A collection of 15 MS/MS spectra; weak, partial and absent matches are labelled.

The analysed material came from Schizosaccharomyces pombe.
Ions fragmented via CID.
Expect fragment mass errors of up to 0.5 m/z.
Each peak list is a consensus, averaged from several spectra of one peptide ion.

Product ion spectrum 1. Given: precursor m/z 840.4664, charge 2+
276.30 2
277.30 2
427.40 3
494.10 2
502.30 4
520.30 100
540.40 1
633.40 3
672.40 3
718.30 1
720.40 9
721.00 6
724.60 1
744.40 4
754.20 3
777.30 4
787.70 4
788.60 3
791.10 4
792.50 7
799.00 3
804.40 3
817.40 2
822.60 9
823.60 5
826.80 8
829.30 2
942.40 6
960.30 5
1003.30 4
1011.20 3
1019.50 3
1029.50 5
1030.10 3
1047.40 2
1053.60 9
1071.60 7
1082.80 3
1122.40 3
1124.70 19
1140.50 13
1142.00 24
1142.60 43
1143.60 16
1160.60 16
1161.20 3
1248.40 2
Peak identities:
| m/z | ion |
|---|---|
| 520.30 | y4 |
| 1142.60 | b11-H2O |
| 1143.60 | b11-H2O isotope |
| 1160.60 | b11 |
| 1140.50 | y10 |
| 1053.60 | y9 |
| 720.40 | y6 |
| 942.40 | b9-H2O |
| 1029.50 | b10-H2O |
| 791.10 | y14^2 |
| 502.30 | y4-H2O |
| 633.40 | y5 |
| 427.40 | b4 |
| 1122.40 | y10-H2O |
| 1019.50 | a10 |
| 540.40 | b5 |
First choice: VILTISDFASIPFEK - confident, 99%

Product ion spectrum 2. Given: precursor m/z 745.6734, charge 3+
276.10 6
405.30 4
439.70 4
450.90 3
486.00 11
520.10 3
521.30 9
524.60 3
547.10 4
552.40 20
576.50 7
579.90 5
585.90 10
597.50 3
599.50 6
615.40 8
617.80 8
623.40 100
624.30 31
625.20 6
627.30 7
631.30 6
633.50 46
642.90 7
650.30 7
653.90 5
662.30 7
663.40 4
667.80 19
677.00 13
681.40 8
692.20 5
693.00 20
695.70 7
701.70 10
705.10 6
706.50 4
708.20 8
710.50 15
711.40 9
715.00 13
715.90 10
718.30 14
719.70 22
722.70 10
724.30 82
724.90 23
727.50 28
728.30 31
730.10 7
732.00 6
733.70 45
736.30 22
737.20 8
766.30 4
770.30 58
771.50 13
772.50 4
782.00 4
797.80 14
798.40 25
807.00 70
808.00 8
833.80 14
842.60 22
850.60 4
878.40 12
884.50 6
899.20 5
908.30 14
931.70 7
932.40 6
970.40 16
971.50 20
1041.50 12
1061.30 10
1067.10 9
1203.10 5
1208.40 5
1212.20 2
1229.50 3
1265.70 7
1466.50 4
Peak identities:
| m/z | ion |
|---|---|
| 623.40 | y5 |
| 724.30 | b13-H2O^2 |
| 807.00 | b14^2 |
| 770.30 | y6 |
| 633.50 | b11^2 |
| 733.70 | b13^2 |
| 624.30 | y5 isotope |
| 842.60 | y15^2 |
| 552.40 | b4 |
| 667.80 | b12-H2O^2 |
| 970.40 | y8 |
| 797.80 | b14-H2O^2 |
| 677.00 | b12^2 |
| 878.40 | b7 |
| 1041.50 | y9 |
| 486.00 | y8^2 |
| 521.30 | y9^2 |
| 1265.70 | b11 |
| 276.10 | y2 |
| 631.30 | b5-H2O |
| 899.20 | b16^2 |
| 405.30 | b3 |
First choice: YIQM(+15.99)PNDSTQASLM(+15.99)PSYTR - confident, 99%

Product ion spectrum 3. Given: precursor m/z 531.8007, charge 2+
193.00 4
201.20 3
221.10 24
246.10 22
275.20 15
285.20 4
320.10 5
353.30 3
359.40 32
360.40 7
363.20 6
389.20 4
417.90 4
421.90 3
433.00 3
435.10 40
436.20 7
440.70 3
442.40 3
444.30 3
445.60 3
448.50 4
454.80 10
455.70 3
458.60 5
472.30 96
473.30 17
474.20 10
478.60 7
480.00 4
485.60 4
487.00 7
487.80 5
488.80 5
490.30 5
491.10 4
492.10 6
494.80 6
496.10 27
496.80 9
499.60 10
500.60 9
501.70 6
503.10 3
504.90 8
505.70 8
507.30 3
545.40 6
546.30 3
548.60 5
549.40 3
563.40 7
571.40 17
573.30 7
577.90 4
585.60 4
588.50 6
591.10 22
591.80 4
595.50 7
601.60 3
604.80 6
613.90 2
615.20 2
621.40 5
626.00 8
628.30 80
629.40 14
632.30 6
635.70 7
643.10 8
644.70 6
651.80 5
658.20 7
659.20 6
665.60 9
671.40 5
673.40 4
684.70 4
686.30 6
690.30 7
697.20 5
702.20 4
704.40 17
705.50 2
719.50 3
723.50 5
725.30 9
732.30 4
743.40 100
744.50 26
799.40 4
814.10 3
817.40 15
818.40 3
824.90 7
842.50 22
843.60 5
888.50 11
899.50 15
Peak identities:
| m/z | ion |
|---|---|
| 743.40 | y7 |
| 472.30 | y4 |
| 628.30 | y6 |
| 435.10 | b4 |
| 359.40 | y3 |
| 744.50 | y7 isotope |
| 221.10 | b2 |
| 246.10 | y2 |
| 842.50 | y8 |
| 571.40 | y5 |
| 473.30 | y4 isotope |
| 704.40 | b7 |
| 817.40 | b8 |
| 899.50 | y9 |
| 629.40 | y6 isotope |
| 888.50 | b9 |
| 573.30 | b6-H2O |
| 436.20 | b4 isotope |
| 360.40 | y3 isotope |
| 686.30 | b7-H2O |
| 492.10 | b5 |
| 843.60 | y8 isotope |
| 320.10 | b3 |
| 799.40 | b8-H2O |
| 818.40 | b8 isotope |
| 705.50 | b7 isotope |
First choice: YGVDGVLIAR - confident, 99%

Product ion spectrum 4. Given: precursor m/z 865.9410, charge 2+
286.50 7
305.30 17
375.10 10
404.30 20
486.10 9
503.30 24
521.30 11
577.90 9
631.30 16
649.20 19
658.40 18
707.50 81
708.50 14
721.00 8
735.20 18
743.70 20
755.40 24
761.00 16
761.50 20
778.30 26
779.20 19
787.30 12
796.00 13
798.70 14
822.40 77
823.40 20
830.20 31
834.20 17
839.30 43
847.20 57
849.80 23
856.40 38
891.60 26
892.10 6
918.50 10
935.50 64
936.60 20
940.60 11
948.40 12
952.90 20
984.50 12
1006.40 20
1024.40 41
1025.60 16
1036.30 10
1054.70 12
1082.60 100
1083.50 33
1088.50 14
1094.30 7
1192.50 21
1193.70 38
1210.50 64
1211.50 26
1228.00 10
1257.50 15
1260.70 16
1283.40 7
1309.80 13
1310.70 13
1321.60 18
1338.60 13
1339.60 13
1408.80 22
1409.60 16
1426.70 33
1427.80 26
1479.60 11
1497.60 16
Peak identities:
| m/z | ion |
|---|---|
| 1082.60 | y10 |
| 707.50 | y7 |
| 822.40 | y8 |
| 1210.50 | y11 or b11-H2O |
| 935.50 | y9 |
| 1024.40 | b9 |
| 1426.70 | b13 |
| 1083.50 | y10 isotope |
| 778.30 | b7-H2O |
| 1427.80 | b13 isotope |
| 503.30 | y5 |
| 936.60 | y9 isotope |
| 404.30 | y4 |
| 823.40 | y8 isotope |
| 1006.40 | b9-H2O |
| 649.20 | b6 |
| 305.30 | y3 |
| 1497.60 | b14 |
| 631.30 | b6-H2O |
| 1025.60 | b9 isotope |
| 708.50 | y7 isotope |
| 1338.60 | y12 |
| 1339.60 | y12 isotope |
| 521.30 | b5 |
| 918.50 | y9-NH3 |
| 375.10 | b4-H2O |
First choice: TGSFQQFLDGFVVASK - confident, 99%

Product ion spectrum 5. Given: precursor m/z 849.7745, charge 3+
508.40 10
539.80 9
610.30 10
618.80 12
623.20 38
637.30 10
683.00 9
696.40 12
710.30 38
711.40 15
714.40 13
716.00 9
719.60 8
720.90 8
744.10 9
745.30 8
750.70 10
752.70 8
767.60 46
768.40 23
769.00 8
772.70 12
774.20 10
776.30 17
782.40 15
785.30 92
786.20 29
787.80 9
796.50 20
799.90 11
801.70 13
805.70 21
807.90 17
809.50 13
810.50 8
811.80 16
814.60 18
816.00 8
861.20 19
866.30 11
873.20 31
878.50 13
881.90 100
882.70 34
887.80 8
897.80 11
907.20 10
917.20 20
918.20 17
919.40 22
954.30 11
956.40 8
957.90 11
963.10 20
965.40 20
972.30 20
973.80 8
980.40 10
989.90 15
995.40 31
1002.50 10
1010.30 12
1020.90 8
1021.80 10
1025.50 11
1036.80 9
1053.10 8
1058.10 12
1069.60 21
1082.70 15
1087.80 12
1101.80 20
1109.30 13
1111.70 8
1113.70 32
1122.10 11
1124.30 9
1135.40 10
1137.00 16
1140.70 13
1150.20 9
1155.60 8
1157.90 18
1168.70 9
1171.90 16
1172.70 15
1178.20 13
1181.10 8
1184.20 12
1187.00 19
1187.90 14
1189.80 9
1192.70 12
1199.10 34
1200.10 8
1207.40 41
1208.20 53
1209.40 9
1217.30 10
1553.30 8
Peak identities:
| m/z | ion |
|---|---|
| 881.90 | y15^2 |
| 785.30 | b8 |
| 710.30 | y5 |
| 623.20 | y4 |
| 1113.70 | b21^2 |
| 995.40 | y8 |
| 786.20 | b8 isotope |
| 919.40 | b18^2 |
| 963.10 | b19^2 |
| 1187.00 | b22^2 or y21-H2O^2 |
| 711.40 | y5 isotope |
| 714.40 | b7 |
| 809.50 | y6 |
| 866.30 | y7 |
| 508.40 | y3 |
| 810.50 | y6 isotope |
| 973.80 | y17^2 |
| 1020.90 | b20^2 |
First choice: VGETTLLAPLNTQTIEGVSDWFR - confident, 99%

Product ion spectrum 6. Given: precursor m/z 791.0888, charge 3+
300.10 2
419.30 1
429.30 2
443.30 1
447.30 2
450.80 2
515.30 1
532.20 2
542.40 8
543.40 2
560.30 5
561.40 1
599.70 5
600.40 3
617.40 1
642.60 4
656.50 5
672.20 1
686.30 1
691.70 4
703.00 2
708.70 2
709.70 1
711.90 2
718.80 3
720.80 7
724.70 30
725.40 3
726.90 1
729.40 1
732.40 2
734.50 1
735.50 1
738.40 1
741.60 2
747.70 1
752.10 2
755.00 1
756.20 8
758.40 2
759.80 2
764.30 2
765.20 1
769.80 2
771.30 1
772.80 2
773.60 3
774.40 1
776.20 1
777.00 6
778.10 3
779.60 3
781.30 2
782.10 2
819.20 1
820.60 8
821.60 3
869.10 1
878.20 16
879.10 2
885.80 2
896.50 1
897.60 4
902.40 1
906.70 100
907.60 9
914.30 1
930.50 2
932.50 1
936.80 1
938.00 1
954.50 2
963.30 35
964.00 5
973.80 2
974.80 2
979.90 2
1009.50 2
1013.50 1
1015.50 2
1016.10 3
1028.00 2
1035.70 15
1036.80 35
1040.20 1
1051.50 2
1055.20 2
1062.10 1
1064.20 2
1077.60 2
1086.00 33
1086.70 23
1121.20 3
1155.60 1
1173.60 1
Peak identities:
| m/z | ion |
|---|---|
| 906.70 | y17^2 |
| 963.30 | y18^2 |
| 1036.80 | y19^2 |
| 1086.00 | y20^2 |
| 724.70 | y20^3 |
| 878.20 | y16^2 |
| 820.60 | y15^2 |
| 542.40 | b5-H2O |
| 777.00 | y14^2 |
| 560.30 | b5 |
| 656.50 | y12^2 |
| 450.80 | y8^2 |
| 429.30 | b4-H2O |
| 543.40 | b5-H2O isotope |
| 561.40 | b5 isotope |
First choice: TVVFLGDSLQLNALNFHQAAGR - confident, 99%

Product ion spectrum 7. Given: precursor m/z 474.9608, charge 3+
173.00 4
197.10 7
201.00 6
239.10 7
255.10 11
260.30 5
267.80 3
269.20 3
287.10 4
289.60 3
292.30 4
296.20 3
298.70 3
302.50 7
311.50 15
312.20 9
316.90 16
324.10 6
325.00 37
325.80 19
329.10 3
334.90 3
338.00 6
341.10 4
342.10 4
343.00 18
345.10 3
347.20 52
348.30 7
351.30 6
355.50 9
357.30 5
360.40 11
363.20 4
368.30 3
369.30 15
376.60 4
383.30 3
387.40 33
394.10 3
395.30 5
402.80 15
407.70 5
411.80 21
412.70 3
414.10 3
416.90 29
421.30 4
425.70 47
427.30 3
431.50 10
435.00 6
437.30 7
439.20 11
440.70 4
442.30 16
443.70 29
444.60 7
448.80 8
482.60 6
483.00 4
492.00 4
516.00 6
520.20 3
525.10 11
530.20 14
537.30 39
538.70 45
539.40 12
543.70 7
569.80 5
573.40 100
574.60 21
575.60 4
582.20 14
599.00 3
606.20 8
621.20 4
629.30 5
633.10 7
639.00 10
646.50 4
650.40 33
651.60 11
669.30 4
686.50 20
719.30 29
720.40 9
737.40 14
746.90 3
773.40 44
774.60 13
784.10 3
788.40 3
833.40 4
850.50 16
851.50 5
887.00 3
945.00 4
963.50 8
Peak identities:
| m/z | ion |
|---|---|
| 573.40 | y5 |
| 347.20 | y3 |
| 425.70 | b8^2 |
| 538.70 | b10^2 |
| 773.40 | y7 |
| 537.30 | b5 |
| 387.40 | y7^2 |
| 650.40 | b6 |
| 416.90 | b8-H2O^2 |
| 443.70 | y8^2 |
| 574.60 | y5 isotope |
| 686.50 | y6 |
| 316.90 | b6-H2O^2 |
| 442.30 | y4-H2O |
| 850.50 | b8 |
| 369.30 | b7^2 |
| 737.40 | b7 |
| 774.60 | y7 isotope |
| 360.40 | b7-H2O^2 |
| 651.60 | b6 isotope |
| 639.00 | b12^2 |
| 963.50 | b9 |
| 239.10 | b2 |
| 260.30 | y2 |
| 851.50 | b8 isotope |
First choice: THQGIISLLLSLK - confident, 99%

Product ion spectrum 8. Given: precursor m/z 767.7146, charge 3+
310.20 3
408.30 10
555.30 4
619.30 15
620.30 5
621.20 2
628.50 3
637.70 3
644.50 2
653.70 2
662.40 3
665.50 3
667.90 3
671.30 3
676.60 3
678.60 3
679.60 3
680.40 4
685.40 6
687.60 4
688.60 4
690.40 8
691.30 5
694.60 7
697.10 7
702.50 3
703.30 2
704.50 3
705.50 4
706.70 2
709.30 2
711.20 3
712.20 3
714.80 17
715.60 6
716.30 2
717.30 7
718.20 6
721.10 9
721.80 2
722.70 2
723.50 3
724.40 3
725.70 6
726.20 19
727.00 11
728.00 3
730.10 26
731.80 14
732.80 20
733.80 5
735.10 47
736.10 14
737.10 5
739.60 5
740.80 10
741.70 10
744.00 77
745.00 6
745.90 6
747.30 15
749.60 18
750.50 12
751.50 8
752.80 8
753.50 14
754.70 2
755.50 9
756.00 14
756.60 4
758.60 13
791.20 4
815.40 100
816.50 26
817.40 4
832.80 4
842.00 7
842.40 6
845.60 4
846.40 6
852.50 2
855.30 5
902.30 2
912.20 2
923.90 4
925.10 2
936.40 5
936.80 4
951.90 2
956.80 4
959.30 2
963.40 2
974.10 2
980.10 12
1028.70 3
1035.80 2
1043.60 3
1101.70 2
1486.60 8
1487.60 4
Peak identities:
| m/z | ion |
|---|---|
| 815.40 | y7 |
| 744.00 | b13^2 |
| 735.10 | y19^3 or b13-H2O^2 |
| 816.50 | y7 isotope |
| 619.30 | y5 |
| 980.10 | y17^2 |
| 721.10 | b6 |
| 1486.60 | b13 |
| 842.00 | b15^2 |
| 936.40 | y16^2 |
| 1487.60 | b13 isotope |
First choice: VDQSYQNNLSHSLPVPM(+15.99)ISR - confident, 99%

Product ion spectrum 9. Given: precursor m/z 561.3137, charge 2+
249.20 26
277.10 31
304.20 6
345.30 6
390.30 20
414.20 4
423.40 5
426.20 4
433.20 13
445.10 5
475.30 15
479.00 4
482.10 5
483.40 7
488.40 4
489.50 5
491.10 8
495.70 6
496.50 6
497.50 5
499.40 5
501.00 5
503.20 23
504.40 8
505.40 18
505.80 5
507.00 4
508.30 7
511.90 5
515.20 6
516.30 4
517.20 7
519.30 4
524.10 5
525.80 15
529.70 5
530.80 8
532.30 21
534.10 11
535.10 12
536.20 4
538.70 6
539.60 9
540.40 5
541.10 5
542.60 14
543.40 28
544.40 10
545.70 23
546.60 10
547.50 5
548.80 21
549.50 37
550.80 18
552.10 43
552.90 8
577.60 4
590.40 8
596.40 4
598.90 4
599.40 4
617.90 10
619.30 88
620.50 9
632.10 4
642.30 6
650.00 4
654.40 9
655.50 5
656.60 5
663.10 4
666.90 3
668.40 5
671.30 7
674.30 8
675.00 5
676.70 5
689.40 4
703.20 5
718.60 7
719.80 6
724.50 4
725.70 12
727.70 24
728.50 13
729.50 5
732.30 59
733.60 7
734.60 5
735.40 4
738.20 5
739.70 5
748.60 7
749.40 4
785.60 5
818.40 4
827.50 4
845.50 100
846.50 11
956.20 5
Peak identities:
| m/z | ion |
|---|---|
| 845.50 | y7 |
| 619.30 | y5 |
| 732.30 | y6 |
| 552.10 | precursor-H2O^2 |
| 277.10 | b2 |
| 249.20 | a2 |
| 503.20 | b4 |
| 532.30 | y4 |
| 390.30 | b3 |
| 475.30 | a4 |
| 433.20 | y3 |
| 846.50 | y7 isotope |
| 590.40 | b5 |
| 504.40 | b4 isotope |
| 515.20 | y4-NH3 |
| 304.20 | y2 |
| 689.40 | b6 |
| 827.50 | y7-H2O |
| 818.40 | b7 |
First choice: YLLLSVEER - confident, 99%

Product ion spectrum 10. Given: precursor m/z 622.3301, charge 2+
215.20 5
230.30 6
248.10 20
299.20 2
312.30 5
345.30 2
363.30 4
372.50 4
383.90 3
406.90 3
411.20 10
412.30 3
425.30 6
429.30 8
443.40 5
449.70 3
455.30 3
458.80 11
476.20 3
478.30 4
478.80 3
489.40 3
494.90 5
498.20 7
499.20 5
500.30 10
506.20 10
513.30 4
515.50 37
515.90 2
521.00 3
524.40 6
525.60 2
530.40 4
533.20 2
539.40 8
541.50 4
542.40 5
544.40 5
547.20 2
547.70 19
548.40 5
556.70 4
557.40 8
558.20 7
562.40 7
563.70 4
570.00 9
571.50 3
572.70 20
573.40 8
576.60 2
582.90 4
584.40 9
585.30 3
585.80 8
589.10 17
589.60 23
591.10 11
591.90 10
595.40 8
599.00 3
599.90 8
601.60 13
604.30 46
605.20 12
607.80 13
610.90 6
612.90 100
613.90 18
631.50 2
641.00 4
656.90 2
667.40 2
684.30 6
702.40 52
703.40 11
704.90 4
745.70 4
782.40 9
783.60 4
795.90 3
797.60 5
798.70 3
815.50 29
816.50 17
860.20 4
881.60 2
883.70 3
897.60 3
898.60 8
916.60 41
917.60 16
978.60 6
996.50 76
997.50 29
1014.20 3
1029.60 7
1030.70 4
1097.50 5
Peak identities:
| m/z | ion |
|---|---|
| 612.90 | precursor-H2O^2 |
| 996.50 | b9 |
| 702.40 | y6 |
| 916.60 | y8 |
| 515.50 | y9^2 |
| 815.50 | y7 |
| 997.50 | b9 isotope |
| 248.10 | y2 |
| 816.50 | y7 isotope |
| 917.60 | y8 isotope |
| 601.60 | y5 |
| 703.40 | y6 isotope |
| 458.80 | y8^2 |
| 411.20 | b4-H2O |
| 500.30 | y4 |
| 584.40 | y5-NH3 |
| 898.60 | y8-H2O |
| 429.30 | b4 |
| 1029.60 | y9 |
| 524.40 | b5-H2O |
| 978.60 | b9-H2O |
| 215.20 | b2 |
| 1097.50 | b10 |
| 542.40 | b5 |
| 1030.70 | y9 isotope |
| 363.30 | y3 |
| 412.30 | b4-H2O isotope |
| 585.30 | y5-NH3 isotope |
| 881.60 | b8 |
| 525.60 | b5-H2O isotope |
First choice: VDITLTTHDTK - confident, 99%

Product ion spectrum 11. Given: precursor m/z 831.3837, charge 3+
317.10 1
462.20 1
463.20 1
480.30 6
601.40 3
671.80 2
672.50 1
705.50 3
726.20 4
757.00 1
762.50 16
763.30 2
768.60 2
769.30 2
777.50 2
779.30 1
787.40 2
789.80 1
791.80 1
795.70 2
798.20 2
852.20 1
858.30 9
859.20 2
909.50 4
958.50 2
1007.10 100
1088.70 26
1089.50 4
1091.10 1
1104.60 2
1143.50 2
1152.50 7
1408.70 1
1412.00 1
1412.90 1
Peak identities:
| m/z | ion |
|---|---|
| 1007.10 | y18^2 |
| 1088.70 | y19^2 |
| 858.30 | y15^2 |
| 1152.50 | y20^2 |
| 480.30 | b4 |
| 726.20 | y19^3 |
| 601.40 | y5 |
| 958.50 | y17^2 |
| 671.80 | y18^3 |
| 1408.70 | y12 |
First choice: TSQYPVTSGYYYETGGHPSELR - probable, 90%

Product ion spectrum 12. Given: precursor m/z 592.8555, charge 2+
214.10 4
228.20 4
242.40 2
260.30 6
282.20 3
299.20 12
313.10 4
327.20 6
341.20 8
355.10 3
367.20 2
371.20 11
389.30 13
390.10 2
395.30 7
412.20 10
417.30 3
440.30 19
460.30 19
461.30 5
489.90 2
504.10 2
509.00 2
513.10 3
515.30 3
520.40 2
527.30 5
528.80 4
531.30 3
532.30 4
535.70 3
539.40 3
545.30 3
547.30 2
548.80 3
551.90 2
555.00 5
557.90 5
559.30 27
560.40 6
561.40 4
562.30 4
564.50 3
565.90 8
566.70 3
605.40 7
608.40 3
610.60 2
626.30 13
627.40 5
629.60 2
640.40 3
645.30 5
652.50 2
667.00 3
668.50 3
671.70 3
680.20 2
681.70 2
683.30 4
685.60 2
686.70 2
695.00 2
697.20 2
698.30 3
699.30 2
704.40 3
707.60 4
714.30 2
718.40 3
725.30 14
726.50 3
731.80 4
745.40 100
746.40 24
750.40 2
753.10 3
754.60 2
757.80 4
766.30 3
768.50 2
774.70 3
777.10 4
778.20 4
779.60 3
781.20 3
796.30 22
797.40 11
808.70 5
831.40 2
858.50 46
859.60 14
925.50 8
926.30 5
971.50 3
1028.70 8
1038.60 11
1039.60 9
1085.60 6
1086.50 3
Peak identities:
| m/z | ion |
|---|---|
| 745.40 | y6 |
| 858.50 | y7 |
| 559.30 | y5 |
| 746.40 | y6 isotope |
| 440.30 | b5 |
| 460.30 | y4 |
| 725.30 | b7 |
| 859.60 | y7 isotope |
| 626.30 | b6 |
| 389.30 | y3 |
| 299.20 | a4 |
| 371.20 | y3-H2O |
| 1038.60 | b10 |
| 1039.60 | b10 isotope |
| 925.50 | b9 |
| 1028.70 | y9 |
| 560.40 | y5 isotope |
| 1085.60 | y10 |
| 327.20 | b4 |
| 461.30 | y4 isotope |
| 627.40 | b6 isotope |
| 214.10 | b3 |
| 1086.50 | y10 isotope |
| 971.50 | y8 |
| 608.40 | b6-H2O |
| 390.10 | y3 isotope |
First choice: VGGLLWVAEIK - confident, 99%

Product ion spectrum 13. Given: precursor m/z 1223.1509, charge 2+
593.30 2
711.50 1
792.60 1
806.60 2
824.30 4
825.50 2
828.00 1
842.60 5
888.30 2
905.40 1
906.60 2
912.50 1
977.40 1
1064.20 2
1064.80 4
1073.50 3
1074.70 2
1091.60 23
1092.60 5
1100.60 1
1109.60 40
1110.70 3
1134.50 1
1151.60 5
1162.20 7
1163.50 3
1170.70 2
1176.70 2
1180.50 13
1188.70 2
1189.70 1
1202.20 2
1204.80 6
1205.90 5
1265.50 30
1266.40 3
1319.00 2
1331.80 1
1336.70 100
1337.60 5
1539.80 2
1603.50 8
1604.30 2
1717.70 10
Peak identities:
| m/z | ion |
|---|---|
| 1336.70 | y12 |
| 1109.60 | b11 |
| 1265.50 | y11 |
| 1091.60 | b11-H2O |
| 1180.50 | b12 |
| 1717.70 | y16 |
| 1151.60 | y10-NH3 |
| 1337.60 | y12 isotope |
| 842.60 | b8 |
| 824.30 | b8-H2O |
| 1266.40 | y11 isotope |
| 1110.70 | b11 isotope |
| 1163.50 | b12-NH3 |
| 906.60 | y8 |
| 888.30 | y8-H2O |
| 1539.80 | b15 |
First choice: VLEVSSLNPAVAPYVSEM(+15.99)LLGQI - possible, 60%; alternatively another sequence or form - possible, 40%

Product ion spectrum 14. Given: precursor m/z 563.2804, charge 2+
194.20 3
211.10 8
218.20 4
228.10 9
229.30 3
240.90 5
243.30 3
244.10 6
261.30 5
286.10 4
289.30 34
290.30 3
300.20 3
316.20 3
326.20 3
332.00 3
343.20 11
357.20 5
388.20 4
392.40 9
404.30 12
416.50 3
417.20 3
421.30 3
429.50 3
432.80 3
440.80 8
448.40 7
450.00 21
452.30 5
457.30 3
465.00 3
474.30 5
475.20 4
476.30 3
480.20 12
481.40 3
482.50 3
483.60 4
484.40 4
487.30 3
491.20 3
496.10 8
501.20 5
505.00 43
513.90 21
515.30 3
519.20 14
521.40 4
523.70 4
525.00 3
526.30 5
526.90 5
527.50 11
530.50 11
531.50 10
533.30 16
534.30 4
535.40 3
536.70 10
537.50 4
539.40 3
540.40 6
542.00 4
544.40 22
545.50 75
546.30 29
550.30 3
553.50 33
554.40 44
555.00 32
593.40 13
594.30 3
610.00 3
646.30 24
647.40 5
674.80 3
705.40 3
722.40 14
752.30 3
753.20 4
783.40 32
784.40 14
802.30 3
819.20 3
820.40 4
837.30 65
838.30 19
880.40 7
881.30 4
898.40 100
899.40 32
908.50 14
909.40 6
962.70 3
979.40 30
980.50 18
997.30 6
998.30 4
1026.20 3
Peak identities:
| m/z | ion |
|---|---|
| 898.40 | y8 |
| 837.30 | b7 |
| 554.40 | precursor-H2O^2 |
| 289.30 | y3 |
| 899.40 | y8 isotope |
| 783.40 | y7 |
| 979.40 | b9 |
| 646.30 | y6 |
| 450.00 | y8^2 |
| 513.90 | y9^2 |
| 838.30 | b7 isotope |
| 980.50 | b9 isotope |
| 533.30 | y5 |
| 722.40 | b6 |
| 784.40 | y7 isotope |
| 908.50 | b8 |
| 593.40 | b5 |
| 404.30 | y4 |
| 480.20 | b4 |
| 343.20 | b3 |
| 228.10 | b2 |
| 392.40 | y7^2 |
| 211.10 | b2-NH3 |
| 909.40 | b8 isotope |
| 452.30 | a4 |
| 647.40 | y6 isotope |
| 218.20 | y2 |
| 534.30 | y5 isotope |
| 820.40 | b7-NH3 |
| 481.40 | b4 isotope |
| 594.30 | b5 isotope |
| 705.40 | b6-NH3 |
| 326.20 | b3-NH3 |
| 515.30 | y5-H2O |
First choice: VQDHLEDAAK - confident, 99%

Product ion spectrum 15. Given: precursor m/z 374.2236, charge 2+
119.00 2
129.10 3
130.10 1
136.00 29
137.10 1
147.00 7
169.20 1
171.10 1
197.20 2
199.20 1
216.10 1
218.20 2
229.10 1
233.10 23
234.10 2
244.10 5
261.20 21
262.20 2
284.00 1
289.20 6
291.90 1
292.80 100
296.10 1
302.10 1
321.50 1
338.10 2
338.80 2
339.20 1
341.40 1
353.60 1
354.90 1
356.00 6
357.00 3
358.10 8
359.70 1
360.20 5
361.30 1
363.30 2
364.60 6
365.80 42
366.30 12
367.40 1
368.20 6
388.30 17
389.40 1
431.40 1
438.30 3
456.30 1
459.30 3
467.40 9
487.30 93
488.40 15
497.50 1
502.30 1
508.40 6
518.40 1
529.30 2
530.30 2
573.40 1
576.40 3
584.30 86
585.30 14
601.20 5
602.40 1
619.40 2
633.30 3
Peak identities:
| m/z | ion |
|---|---|
| 292.80 | y6^2 |
| 487.30 | y5 |
| 584.30 | y6 |
| 233.10 | a2 |
| 261.20 | b2 |
| 388.30 | y4 |
| 488.40 | y5 isotope |
| 585.30 | y6 isotope |
| 147.00 | y1 |
| 289.20 | y3 |
| 601.20 | b6 |
| 360.20 | b3 |
| 459.30 | b4 |
| 129.10 | y1-H2O |
| 218.20 | y2 |
| 530.30 | b5 |
| 389.40 | y4 isotope |
| 361.30 | b3 isotope |
First choice: YPVVAAK - confident, 99%